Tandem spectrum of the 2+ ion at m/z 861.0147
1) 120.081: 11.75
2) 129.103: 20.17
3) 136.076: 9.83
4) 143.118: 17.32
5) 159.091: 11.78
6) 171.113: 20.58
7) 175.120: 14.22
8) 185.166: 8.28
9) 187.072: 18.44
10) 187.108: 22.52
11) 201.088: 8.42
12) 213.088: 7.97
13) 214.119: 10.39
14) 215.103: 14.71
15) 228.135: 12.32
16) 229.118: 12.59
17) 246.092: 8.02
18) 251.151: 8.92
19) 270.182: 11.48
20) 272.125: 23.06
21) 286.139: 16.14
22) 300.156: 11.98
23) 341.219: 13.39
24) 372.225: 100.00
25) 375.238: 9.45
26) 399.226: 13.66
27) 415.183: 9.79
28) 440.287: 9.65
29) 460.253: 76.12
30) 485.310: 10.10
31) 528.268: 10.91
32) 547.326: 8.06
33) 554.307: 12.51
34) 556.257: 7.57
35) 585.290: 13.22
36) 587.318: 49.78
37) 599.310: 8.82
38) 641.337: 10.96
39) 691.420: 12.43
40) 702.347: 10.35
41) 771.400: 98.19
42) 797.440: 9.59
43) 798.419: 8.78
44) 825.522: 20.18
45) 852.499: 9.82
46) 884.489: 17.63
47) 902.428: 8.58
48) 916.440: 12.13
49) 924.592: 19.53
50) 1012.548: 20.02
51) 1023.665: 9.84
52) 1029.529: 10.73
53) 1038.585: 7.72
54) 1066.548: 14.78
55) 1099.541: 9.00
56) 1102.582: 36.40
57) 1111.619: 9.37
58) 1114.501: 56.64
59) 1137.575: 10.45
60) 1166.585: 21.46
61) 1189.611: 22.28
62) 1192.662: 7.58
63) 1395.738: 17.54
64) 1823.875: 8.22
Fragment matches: 372.225: y4+, 485.310: y5+, 825.522: y9+, 924.592: y10+, 1023.665: y11+, 171.113: b2+, 270.182: b3+, 399.226: b4+, 585.290: b6+, 797.440: b8+, 129.103: y1-H2O+, 143.118: a2+, 852.499: precursor-NH3++, 228.135: int(VGA), 300.156: int(VEA), 341.219: int(GAVL), 415.183: int(VEAD)
Suggested sequence: AVVEADLVVGAVLIPGAK
Estimated confidence: 99%
Modifications: none | Error: +0.8 ppm | Backbone bonds with an ion: 9 of 17 | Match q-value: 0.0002 | Protein: Alanine dehydrogenase (ald2, A0ABY3Z976) | Position in protein: 228-245 | Precursor neutral mass: 1720.015 Da

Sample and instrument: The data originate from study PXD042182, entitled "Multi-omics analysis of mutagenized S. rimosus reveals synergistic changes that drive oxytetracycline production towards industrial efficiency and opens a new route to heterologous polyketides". The sample was obtained from Streptomyces rimosus subsp. rimosus. The sample: material: cells. Proteolytic enzyme: trypsin. Acquired on Q Exactive HF. Processing: isotope clusters collapsed and converted to charge 1; other peaks left as measured.